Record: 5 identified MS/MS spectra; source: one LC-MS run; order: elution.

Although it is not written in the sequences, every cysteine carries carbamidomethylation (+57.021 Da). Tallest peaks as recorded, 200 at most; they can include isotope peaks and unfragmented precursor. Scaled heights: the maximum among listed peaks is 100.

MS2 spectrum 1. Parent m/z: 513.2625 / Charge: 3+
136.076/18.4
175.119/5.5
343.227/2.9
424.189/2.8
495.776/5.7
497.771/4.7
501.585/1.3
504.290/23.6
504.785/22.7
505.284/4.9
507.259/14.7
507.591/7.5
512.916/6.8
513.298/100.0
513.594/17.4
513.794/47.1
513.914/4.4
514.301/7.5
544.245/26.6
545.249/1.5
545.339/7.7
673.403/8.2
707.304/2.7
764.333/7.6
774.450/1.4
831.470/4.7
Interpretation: GRQSDYGTQLREK (confidence 0.90)
Mods: none
Formula: C63H104N22O23
Calculated monoisotopic mass: 1536.7645 Da
Matched intensity: 30%
Residues the ladder does not order: G1-D5, L10-K13
Ion assignments: y4 (545.339); y5 (673.403); y6 (774.450); y7 (831.470); y8++ (497.771); b5 (544.245); b6 (707.304); b7 (764.333); b8-H2O++ (424.189); precursor-H2O+++ (507.259); imm(Y) (136.076); precursor-H2O+++ isotope (507.591); b5 isotope (545.249)

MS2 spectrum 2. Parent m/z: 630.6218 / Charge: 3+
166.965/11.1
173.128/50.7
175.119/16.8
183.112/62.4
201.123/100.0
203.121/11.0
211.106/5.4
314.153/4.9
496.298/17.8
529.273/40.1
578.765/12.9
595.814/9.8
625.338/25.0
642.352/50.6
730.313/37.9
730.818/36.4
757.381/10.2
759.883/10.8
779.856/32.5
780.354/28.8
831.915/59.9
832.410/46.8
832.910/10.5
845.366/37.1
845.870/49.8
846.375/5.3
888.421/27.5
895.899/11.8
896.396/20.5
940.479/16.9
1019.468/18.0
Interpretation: VTMVSTDHMMDLPQER (confidence 0.99)
Mods: none
Formula: C77H128N22O27S3
Calculated monoisotopic mass: 1888.8481 Da
Matched intensity: 77%
Residues the ladder does not order: S5-D7, P13-E15
Ion assignments: y1 (175.119); y4 (529.273); y5 (642.352); y6 (757.381); y7 (888.421); y8 (1019.468); y9++ (578.765); y12++ (730.313); y13++ (779.856); y14++ (845.366); y15++ (895.899); b2 (201.123); y5-NH3 (625.338); b2-H2O (183.112); b3-H2O (314.153); a2 (173.128); y12++ isotope (730.818); y13++ isotope (780.354); y14++ isotope (845.870); y14++ 2nd isotope (846.375); y15++ isotope (896.396)

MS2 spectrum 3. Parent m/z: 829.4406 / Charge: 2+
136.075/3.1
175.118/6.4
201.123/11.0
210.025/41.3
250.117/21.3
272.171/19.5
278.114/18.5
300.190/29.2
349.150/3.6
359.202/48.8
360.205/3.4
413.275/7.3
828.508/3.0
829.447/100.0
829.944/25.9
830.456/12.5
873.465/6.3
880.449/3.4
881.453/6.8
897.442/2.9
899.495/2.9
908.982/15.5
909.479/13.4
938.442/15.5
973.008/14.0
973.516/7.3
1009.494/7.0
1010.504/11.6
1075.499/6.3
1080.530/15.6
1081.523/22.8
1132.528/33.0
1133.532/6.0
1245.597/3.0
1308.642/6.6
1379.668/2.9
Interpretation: SIVLIGHGSGAYWAAR (confidence 0.90)
Mods: none
Formula: C76H116N22O20
Calculated monoisotopic mass: 1656.8736 Da
Matched intensity: 22%
Residues the ladder does not order: S1-I2, G8-A15
Ion assignments: y1 (175.118); y9 (938.442); y10 (1075.499); y11 (1132.528); y12 (1245.597); b2 (201.123); b3 (300.190); b4 (413.275); imm(Y) (136.075); y11 isotope (1133.532)
Further peaks fit a co-eluting peptide: NYANLAESYSAIPSR/2 at m/z 828.40, with b2 (278.114); b3 (349.150); y3 (359.202); y8 (880.449); y9 (1009.494); y10 (1080.530)

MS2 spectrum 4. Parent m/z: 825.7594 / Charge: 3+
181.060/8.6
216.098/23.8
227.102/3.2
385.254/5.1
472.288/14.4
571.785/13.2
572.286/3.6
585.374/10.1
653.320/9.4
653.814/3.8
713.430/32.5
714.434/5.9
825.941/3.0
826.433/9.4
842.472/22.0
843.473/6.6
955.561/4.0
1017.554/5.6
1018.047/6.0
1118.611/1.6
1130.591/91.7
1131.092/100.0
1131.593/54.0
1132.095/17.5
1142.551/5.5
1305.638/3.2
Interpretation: SQPEFTRPVWEYLEGALSPLR (confidence 0.90)
Mods: none
Formula: C114H171N29O33
Calculated monoisotopic mass: 2474.2594 Da
Matched intensity: 88%
Residues the ladder does not order: S1-Q2, P3-E4, F5-E11, G15-A16, P19-R21
Ion assignments: y3 (385.254); y4 (472.288); y5 (585.374); y7 (713.430); y8 (842.472); y9 (955.561); y10 (1118.611); y17++ (1017.554); y19++ (1130.591); b2 (216.098); b20-NH3++ (1142.551); PE internal (227.102); y7 isotope (714.434); y8 isotope (843.473); y17++ isotope (1018.047); y19++ isotope (1131.092); y19++ 2nd isotope (1131.593); y19++ 3rd isotope (1132.095)

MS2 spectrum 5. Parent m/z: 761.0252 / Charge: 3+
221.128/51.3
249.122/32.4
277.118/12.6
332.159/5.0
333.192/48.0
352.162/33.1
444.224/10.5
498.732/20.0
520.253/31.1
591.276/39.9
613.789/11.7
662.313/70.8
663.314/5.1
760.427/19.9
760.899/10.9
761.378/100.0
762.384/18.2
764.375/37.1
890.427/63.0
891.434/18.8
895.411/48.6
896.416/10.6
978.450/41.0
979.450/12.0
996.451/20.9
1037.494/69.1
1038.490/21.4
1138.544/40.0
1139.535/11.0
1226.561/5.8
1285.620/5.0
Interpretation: VDHPAPFMTFTFEVAEEWK (confidence 0.99)
Mods: none
Formula: C108H149N23O30S
Calculated monoisotopic mass: 2280.0561 Da
Matched intensity: 82%
Residues the ladder does not order: V1-H3, P4-A5, P6-F7, E13-V14, W18-K19
Ion assignments: y2 (333.192); y4 (591.276); y5 (662.313); y7 (890.427); y8 (1037.494); y9 (1138.544); y10 (1285.620); b3 (352.162); b5 (520.253); b7 (764.375); b8 (895.411); b9 (996.451); b9++ (498.732); y3-H2O (444.224); b9-H2O (978.450); b11-H2O (1226.561); b11-H2O++ (613.789); TF-CO internal (221.128); TF internal (249.122); FE internal (277.118); y5 isotope (663.314); y7 isotope (891.434); b8 isotope (896.416); b9-H2O isotope (979.450); y8 isotope (1038.490)

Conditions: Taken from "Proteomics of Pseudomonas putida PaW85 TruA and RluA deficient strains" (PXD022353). The sample was taken from Pseudomonas putida KT2440. Recorded for this sample: strain: PaW85 (KT2440 isogenic); material: whole cells; genotype: truA deletion; medium: M9 glucose + casamino acids; time: mid-log phase. Enzyme: trypsin. The spectra were recorded on LTQ Orbitrap XL.